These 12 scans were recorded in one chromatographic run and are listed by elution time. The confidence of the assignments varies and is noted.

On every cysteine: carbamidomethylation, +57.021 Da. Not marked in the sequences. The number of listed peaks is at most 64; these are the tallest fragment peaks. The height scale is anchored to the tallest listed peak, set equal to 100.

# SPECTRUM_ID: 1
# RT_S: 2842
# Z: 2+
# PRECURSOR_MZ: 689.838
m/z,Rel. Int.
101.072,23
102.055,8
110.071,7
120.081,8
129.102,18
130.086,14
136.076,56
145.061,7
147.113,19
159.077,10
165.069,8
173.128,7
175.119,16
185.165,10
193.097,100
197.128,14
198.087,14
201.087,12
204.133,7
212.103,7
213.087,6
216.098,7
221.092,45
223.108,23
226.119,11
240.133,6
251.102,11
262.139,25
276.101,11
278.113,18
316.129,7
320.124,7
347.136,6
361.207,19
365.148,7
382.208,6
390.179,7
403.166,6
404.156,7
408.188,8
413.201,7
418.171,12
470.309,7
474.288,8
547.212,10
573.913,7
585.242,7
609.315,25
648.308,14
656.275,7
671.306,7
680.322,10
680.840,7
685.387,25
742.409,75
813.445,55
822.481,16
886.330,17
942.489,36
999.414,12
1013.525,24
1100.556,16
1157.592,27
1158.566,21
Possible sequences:
1) GYGSAEAGPNLVDK at M+1 [secure, 99%]
Residues the ladder does not order: G1-Y2, P9-N10
Identified fragments:
y1+: 147.113
y2+: 262.139
y3+: 361.207
y4+: 474.288
y6+: 685.387
y7+: 742.409
y8+: 813.445
y9+: 942.489
y10+: 1013.525
y11+: 1100.556
b2+: 221.092
b3+: 278.113
b4+: 365.148
y1-H2O+: 129.102
y1-NH3+: 130.086
b4-H2O+: 347.136
b5-H2O+: 418.171
b6-H2O+: 547.212
a2+: 193.097
int GS: 145.061
int SA: 159.077
int GSA-H2O: 198.087
int AE: 201.087
int PN: 212.103
int GSA: 216.098
int AGP: 226.119
int GPNL: 382.208
E immonium: 102.055
Y immonium: 136.076

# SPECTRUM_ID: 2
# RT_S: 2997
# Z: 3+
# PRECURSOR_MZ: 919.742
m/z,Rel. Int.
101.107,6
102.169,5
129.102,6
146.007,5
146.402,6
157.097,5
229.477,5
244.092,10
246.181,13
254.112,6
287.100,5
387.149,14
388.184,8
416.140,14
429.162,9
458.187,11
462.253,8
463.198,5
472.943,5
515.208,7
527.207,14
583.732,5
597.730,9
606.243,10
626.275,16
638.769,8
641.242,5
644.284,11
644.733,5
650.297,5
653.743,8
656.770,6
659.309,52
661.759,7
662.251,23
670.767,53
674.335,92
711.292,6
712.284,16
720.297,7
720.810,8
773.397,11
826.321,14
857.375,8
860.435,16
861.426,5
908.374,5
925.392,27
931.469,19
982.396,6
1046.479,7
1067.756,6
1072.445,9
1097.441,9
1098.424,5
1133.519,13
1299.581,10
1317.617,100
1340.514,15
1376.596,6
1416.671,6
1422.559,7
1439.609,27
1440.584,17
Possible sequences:
1) NM(ox)HQNANVGDNEVPSSDASVPDTDVK at M+1 [probable, 90%]
2) NMH(ox)QNANVGDNEVPSSDASVPDTDVK at M+1 [outside chance, 5%]
Protein match: RCC1-like domain-containing protein (MARPO_0023s0125, A0A2R6XCI8)
Protein's organism: Marchantia polymorpha
Residues the ladder does not order: N1-Q4, G9-D10, P14-S15, P21-D22, T23-D24, V25-K26
Identified fragments, assuming the first:
y2+: 246.181
y4+: 462.253
y6+: 674.335
y7+: 773.397
y8+: 860.435
y9+: 931.469
y10+: 1046.479
y11+: 1133.519
y13+: 1317.617
y13++: 659.309
y14+: 1416.671
b4+: 527.207
b5+: 641.242
b6+: 712.284
b7+: 826.321
b8+: 925.392
b8++: 463.198
b10+: 1097.441
b11++: 606.243
b12+: 1340.514
b12++: 670.767
b13+: 1439.609
b13++: 720.297
y1-H2O+: 129.102
y13-H2O+: 1299.581
y13-H2O++: 650.297
b8-NH3+: 908.374
b11-NH3++: 597.730
b12-H2O++: 661.759
b12-NH3++: 662.251
b13-NH3+: 1422.559
b13-H2O++: 711.292
int VG: 157.097
int NE: 244.092
int PSSD: 387.149
int GDNE: 416.140
int PDTD: 429.162
int DNEV: 458.187
K immonium: 101.107

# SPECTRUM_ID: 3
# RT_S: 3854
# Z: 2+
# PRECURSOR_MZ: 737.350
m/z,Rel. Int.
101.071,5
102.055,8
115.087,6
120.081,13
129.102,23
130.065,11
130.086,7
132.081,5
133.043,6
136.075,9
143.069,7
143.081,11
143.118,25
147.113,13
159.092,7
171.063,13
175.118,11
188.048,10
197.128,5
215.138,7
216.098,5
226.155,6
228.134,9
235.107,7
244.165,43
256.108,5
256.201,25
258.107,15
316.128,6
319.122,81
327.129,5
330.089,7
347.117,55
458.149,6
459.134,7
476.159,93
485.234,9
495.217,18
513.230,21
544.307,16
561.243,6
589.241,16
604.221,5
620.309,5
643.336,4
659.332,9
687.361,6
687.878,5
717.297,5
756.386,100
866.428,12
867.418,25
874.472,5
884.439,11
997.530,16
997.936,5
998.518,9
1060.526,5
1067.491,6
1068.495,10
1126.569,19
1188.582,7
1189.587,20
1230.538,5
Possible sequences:
1) CWEIQPN(deam)GGSVPK at M+1 [probable, 90%]
Protein match: Uncharacterized protein (AXG93_374s1170, A0A176WHS5)
Protein's organism: Marchantia polymorpha
Residues the ladder does not order: C1-W2, G8-V11
Identified fragments:
y1+: 147.113
y2+: 244.165
y6+: 544.307
y7+: 659.332
y8+: 756.386
y9+: 884.439
y10+: 997.530
y11+: 1126.569
b2+: 347.117
b3+: 476.159
b4+: 589.241
b5+: 717.297
y1-H2O+: 129.102
y1-NH3+: 130.086
y2-H2O+: 226.155
y9-H2O+: 866.428
y9-NH3+: 867.418
b3-H2O+: 458.149
a1+: 133.043
a2+: 319.122
int VP: 197.128
int WE: 316.128
int PN(deam)GG: 327.129
int PN(deam)GGSV: 513.230
Q immonium: 101.071
E immonium: 102.055
W immonium: 159.092

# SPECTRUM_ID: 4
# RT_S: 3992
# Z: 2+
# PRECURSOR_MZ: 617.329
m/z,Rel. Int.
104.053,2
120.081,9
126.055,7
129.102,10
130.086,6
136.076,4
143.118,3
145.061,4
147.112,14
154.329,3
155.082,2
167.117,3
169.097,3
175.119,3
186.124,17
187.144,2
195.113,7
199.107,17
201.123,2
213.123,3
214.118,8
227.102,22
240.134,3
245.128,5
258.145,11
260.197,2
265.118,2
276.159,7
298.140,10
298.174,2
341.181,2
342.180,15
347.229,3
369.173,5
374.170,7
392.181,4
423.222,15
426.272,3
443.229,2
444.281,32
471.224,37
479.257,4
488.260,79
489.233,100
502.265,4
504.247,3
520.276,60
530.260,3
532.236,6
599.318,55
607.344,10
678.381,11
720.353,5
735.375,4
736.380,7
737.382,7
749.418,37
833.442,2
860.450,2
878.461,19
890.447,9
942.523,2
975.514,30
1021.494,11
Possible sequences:
1) SGLPEAAYPSLK at M+1 [secure, 99%]
Protein match: Uncharacterized protein (AXG93_1881s1240, A0A176W5B2)
Protein's organism: Marchantia polymorpha
Residues the ladder does not order: S1-G2
Identified fragments:
y1+: 147.112
y2+: 260.197
y3+: 347.229
y4+: 444.281
y5+: 607.344
y6+: 678.381
y7+: 749.418
y8+: 878.461
y9+: 975.514
y9++: 488.260
b2+: 145.061
b3+: 258.145
y1-H2O+: 129.102
y1-NH3+: 130.086
y4-H2O+: 426.272
y8-H2O+: 860.450
y9-H2O++: 479.257
b3-H2O+: 240.134
int PEA: 298.140
int PSL: 298.174
int PEAA: 369.173
int PEAAY: 532.236
Y immonium: 136.076

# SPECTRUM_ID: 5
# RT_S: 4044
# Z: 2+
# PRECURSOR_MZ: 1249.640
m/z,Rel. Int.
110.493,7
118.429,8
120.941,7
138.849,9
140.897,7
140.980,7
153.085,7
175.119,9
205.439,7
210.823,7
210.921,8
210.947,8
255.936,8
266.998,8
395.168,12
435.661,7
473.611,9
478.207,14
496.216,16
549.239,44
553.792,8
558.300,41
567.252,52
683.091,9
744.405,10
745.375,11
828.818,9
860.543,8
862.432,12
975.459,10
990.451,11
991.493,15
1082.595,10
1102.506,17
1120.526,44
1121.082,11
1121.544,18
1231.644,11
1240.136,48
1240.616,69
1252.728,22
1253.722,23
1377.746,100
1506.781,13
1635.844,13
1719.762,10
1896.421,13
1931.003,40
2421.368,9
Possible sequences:
1) EGAHTAPVVEEPPTPAAVSVPAQSR at M+1 [probable, 90%]
Residues the ladder does not order: E1-H4, P7-V9, P12-T14, P15-V18, S19-V20, P21-S24
Identified fragments:
y1+: 175.119
y5+: 558.300
y7+: 744.405
y11+: 1082.595
y14+: 1377.746
y15+: 1506.781
y16+: 1635.844
y19+: 1931.003
b4+: 395.168
b5+: 496.216
b6+: 567.252
b9+: 862.432
b10+: 991.493
b11+: 1120.526
b5-H2O+: 478.207
b6-H2O+: 549.239
b11-H2O+: 1102.506
prec-H2O++: 1240.136
prec-NH3++: 1240.616

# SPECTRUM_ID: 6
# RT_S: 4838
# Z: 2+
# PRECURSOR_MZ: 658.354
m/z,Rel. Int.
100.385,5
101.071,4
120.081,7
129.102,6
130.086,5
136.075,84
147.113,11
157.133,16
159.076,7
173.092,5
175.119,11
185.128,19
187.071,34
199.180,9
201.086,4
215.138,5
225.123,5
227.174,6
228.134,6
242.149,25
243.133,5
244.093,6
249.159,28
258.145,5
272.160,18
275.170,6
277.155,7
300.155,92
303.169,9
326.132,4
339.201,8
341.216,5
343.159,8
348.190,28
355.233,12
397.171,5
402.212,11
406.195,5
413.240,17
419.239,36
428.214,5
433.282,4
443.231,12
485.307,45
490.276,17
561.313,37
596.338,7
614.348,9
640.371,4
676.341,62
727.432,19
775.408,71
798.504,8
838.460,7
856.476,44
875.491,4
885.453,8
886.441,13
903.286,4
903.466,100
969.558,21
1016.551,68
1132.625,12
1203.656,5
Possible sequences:
1) N(deam)AIIQVDAAPFR [secure, 98%]
Protein match: 40S ribosomal protein S8 (AXG93_4343s1180, A0A176VVF4)
Protein's organism: Marchantia polymorpha
Residues the ladder does not order: N1-A2, P10-F11
Identified fragments:
y1+: 175.119
y3+: 419.239
y4+: 490.276
y5+: 561.313
y6+: 676.341
y7+: 775.408
y8+: 903.466
y9+: 1016.551
b2+: 187.071
b3+: 300.155
b4+: 413.240
b6+: 640.371
y3-NH3+: 402.212
y8-H2O+: 885.453
y8-NH3+: 886.441
y8-H2O++: 443.231
a2+: 159.076
a3+: 272.160
int AI-CO: 157.133
int AI: 185.128
int II-CO: 199.180
int II: 227.174
int QV: 228.134
int IQ: 242.149
int IQV: 341.216
int QVD: 343.159
int IIQ: 355.233
Q immonium: 101.071
F immonium: 120.081

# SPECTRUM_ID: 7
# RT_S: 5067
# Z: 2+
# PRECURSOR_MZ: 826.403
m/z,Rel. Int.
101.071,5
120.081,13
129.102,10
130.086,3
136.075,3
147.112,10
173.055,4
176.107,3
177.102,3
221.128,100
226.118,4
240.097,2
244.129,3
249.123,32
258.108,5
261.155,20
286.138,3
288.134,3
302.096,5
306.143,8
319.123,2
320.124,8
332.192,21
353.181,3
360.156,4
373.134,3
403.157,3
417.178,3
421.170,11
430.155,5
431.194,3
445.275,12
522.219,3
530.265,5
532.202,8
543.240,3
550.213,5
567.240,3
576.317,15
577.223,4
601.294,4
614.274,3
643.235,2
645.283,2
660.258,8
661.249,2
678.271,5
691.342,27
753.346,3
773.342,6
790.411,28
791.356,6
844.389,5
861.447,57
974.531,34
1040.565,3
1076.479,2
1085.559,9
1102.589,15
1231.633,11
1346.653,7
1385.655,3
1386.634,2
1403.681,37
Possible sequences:
1) TFGDEQLAVDMLANK [secure, 99%]
Protein match: Sedoheptulose-1,7-bisphosphatase, chloroplastic (AXG93_868s1570, A0A176VK27)
Protein's organism: Marchantia polymorpha
Residues the ladder does not order: T1-F2
Identified fragments:
y1+: 147.112
y2+: 261.155
y3+: 332.192
y4+: 445.275
y5+: 576.317
y6+: 691.342
y7+: 790.411
y8+: 861.447
y9+: 974.531
y10+: 1102.589
y11+: 1231.633
y12+: 1346.653
y13+: 1403.681
b2+: 249.123
b3+: 306.143
b4+: 421.170
b5+: 550.213
b6+: 678.271
b7+: 791.356
b10+: 1076.479
y1-H2O+: 129.102
y1-NH3+: 130.086
y2-NH3+: 244.129
y10-NH3+: 1085.559
b3-H2O+: 288.134
b4-H2O+: 403.157
b5-H2O+: 532.202
b6-H2O+: 660.258
b6-NH3+: 661.249
b7-H2O+: 773.342
b8-H2O+: 844.389
a2+: 221.128
a5+: 522.219
int GD: 173.055
int EQ-H2O: 240.097
int EQ: 258.108
int AVD: 286.138
int GDE: 302.096
int FGD: 320.124
int DML: 360.156
int DEQ: 373.134
int AVDM: 417.178
int GDEQ: 430.155
int DMLA: 431.194
Q immonium: 101.071
F immonium: 120.081

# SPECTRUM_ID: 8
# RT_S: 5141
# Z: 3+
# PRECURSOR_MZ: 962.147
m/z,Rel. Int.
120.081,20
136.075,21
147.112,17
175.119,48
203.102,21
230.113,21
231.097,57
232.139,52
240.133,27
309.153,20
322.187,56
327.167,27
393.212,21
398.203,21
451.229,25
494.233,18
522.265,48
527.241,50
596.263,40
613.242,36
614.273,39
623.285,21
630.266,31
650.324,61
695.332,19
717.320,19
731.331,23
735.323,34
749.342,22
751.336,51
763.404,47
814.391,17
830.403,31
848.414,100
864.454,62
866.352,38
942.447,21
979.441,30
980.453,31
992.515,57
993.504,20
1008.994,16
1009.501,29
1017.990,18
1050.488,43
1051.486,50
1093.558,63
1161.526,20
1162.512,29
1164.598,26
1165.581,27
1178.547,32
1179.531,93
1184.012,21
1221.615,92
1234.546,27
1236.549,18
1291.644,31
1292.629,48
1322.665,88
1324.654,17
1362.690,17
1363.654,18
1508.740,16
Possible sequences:
1) VSAYGEQIPTQAESVTGATQTIQAEFR at M+2 [secure, 99%]
Residues the ladder does not order: V1-Q7, P9-V15
Identified fragments:
y1+: 175.119
y2+: 322.187
y3+: 451.229
y4+: 522.265
y5+: 650.324
y6+: 763.404
y7+: 864.454
y8+: 992.515
y9+: 1093.558
y10+: 1164.598
y11+: 1221.615
y12+: 1322.665
b7+: 735.323
b8+: 848.414
y19-H2O++: 1008.994
y19-NH3++: 1009.501
b3-H2O+: 240.133
b7-H2O+: 717.320
b8-H2O+: 830.403
int TQ: 230.113
int PTQ-H2O: 309.153
int PTQ: 327.167
int PTQA: 398.203
int PTQAE: 527.241
int PTQAES: 614.273
F immonium: 120.081
Y immonium: 136.075

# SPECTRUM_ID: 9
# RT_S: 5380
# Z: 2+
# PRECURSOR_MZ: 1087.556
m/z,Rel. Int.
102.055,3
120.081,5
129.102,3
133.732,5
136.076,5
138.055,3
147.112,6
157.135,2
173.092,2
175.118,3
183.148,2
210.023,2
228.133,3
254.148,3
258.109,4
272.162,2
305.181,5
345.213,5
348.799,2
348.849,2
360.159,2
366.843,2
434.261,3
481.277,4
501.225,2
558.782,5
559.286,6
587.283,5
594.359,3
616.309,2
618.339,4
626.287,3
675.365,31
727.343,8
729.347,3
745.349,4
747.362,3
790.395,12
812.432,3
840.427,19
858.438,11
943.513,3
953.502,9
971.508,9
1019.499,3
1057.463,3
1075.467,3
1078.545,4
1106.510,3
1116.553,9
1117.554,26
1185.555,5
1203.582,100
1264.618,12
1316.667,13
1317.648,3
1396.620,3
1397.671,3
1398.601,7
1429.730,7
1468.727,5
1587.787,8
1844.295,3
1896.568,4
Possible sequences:
1) MDLGGLGTLIPSTQN(deam)GPSSSLK [secure, 99%]
Residues the ladder does not order: M1-L3, G4-L6, G7-T8, P11-S12, T13-Q14, P17-S18, S19-L21
Identified fragments:
y1+: 147.112
y4+: 434.261
y6+: 618.339
y7+: 675.365
y8+: 790.395
y10+: 1019.499
y12+: 1203.582
y13+: 1316.667
y14+: 1429.730
b3+: 360.159
b6+: 587.283
b8+: 745.349
b9+: 858.438
b10+: 971.508
y1-H2O+: 129.102
y12-H2O+: 1185.555
b7-H2O+: 626.287
b8-H2O+: 727.343
b9-H2O+: 840.427
b10-H2O+: 953.502
a6+: 559.286
prec-H2O++: 1078.545
int LGG: 228.133
int LGT-H2O: 254.148
int LGT: 272.162

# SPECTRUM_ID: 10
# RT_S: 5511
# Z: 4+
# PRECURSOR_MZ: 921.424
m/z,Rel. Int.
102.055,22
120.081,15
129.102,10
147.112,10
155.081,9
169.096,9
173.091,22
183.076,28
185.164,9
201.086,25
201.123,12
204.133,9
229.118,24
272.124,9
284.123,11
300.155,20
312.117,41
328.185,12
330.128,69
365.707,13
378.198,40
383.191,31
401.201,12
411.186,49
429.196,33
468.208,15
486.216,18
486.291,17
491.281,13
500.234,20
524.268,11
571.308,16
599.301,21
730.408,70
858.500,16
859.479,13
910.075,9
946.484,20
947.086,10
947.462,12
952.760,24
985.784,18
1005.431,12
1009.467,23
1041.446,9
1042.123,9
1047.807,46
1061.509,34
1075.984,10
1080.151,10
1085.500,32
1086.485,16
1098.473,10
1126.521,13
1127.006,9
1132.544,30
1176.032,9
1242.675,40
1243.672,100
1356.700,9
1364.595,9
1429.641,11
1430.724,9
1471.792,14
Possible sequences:
1) EAEVIDAVEDNFVTHADEGVSSTLADSEPAAISSGK and a sodium ion in place of a proton (+21.982 Da), position not fixed by the fragments [probable, 90%]
Protein match: Uncharacterized protein (AXG93_2381s1380, A0A176VQ56)
Protein's organism: Marchantia polymorpha
Identified fragments:
y1+: 147.112
y2+: 204.133
y4+: 378.198
y5+: 491.281
y8+: 730.408
y8++: 365.707
y10+: 946.484
y11+: 1061.509
y12+: 1132.544
y22++: 1075.984
y23++: 1126.521
y28+++: 952.760
y29+++: 985.784
y30+++: 1009.467
y31+++: 1047.807
y32+++: 1085.500
b2+: 201.086
b3+: 330.128
b4+: 429.196
y1-H2O+: 129.102
b2-H2O+: 183.076
b3-H2O+: 312.117
b4-H2O+: 411.186
b5-H2O+: 524.268
a1+: 102.055
a2+: 173.091
a4+: 401.201
int PA: 169.096
int VT: 201.123
int EV: 229.118
int AEV: 300.155
int VID: 328.185
F immonium: 120.081

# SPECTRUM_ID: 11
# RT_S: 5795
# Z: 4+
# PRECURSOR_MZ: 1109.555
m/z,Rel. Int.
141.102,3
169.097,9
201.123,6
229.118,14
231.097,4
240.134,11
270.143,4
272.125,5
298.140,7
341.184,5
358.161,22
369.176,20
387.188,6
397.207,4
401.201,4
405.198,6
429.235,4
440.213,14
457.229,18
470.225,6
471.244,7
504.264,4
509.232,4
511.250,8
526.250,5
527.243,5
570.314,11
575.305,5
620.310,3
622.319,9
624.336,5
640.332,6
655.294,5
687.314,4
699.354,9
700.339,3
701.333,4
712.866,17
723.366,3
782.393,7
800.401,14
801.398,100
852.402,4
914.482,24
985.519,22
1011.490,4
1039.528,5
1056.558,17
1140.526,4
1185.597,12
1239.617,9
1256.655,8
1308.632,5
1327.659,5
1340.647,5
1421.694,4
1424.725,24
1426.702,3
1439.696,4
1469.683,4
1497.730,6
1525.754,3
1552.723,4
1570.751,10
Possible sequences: unknown

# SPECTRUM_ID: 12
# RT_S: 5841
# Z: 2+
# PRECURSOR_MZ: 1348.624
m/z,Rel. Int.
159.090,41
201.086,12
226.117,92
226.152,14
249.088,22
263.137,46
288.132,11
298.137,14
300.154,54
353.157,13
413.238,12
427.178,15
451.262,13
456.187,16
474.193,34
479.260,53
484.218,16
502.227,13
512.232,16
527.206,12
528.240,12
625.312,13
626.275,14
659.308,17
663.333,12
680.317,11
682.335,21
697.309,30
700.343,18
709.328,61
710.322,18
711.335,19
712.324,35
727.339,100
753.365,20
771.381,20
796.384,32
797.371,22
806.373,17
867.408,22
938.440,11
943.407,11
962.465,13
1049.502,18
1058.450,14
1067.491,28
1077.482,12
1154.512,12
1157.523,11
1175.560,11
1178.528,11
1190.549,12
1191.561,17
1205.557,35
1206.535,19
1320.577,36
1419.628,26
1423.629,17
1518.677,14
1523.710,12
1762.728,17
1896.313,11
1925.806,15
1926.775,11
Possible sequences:
1) ADLLTEGAYDEVVDGADGVFHTASPF [secure, 99%]
Protein match: NAD-dependent epimerase/dehydratase domain-containing protein (AXG93_402s1490, A0A176WF21)
Protein's organism: Marchantia polymorpha
Residues the ladder does not order: A1-L3, T5-G7, Y9-E11, G15-A16, G18-V19, H21-S24, P25-F26
Identified fragments:
y2+: 263.137
y6+: 659.308
y7+: 806.373
y9+: 962.465
y10+: 1077.482
y12+: 1205.557
y13+: 1320.577
y14+: 1419.628
y14++: 710.322
y18+: 1925.806
b3+: 300.154
b4+: 413.238
b7+: 700.343
b8+: 771.381
b11+: 1178.528
b6-H2O+: 625.312
b7-H2O+: 682.335
b8-H2O+: 753.365

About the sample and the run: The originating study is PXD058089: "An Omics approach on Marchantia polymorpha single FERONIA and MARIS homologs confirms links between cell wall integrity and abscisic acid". Sample organism: Marchantia polymorpha. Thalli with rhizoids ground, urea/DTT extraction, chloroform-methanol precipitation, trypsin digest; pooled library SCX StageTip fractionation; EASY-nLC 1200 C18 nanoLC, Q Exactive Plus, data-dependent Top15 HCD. Proteins were proteolysed with trypsin. Fragmentation was carried out by HCD, with Q Exactive Plus as the instrument.